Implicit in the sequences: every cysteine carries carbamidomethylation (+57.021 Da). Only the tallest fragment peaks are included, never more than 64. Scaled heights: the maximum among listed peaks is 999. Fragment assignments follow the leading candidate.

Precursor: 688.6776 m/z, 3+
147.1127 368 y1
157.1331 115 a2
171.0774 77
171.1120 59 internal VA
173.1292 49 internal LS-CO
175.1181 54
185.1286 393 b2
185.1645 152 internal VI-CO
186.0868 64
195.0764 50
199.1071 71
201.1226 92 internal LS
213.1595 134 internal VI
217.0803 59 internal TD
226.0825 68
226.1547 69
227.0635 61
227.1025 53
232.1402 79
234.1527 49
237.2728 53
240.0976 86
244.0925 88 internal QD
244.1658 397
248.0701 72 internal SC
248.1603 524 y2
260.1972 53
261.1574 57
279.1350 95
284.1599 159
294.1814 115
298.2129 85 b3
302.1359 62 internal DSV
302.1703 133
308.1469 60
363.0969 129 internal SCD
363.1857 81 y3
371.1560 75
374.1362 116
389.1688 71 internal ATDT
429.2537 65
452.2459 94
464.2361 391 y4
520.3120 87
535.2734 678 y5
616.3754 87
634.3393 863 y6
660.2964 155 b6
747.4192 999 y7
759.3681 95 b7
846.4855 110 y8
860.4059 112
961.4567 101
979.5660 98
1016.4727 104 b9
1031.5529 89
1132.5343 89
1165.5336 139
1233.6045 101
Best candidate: IALSCDVEQDSVIVATDTK [99%]
PTMs: only the fixed ones; Theoretical neutral mass: 2063.0093 Da; Precursor error: +0.8 ppm; Intensity explained: 65%; Backbone bonds with an ion: 13 of 18; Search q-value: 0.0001; From protein: CTP synthase (pyrG, O25116); Location: 225-243; Species: Helicobacter pylori; Measured neutral mass: 2063.011 Da; Order not shown by the fragments: I1-A2, S4-D6, E8-Q9, D10-S11

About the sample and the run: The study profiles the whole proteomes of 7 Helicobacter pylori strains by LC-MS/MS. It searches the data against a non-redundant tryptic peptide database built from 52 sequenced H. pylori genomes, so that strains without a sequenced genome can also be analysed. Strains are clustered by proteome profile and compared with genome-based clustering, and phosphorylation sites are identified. Sample details: organism: Helicobacter pylori. The proteins had been digested by trypsin.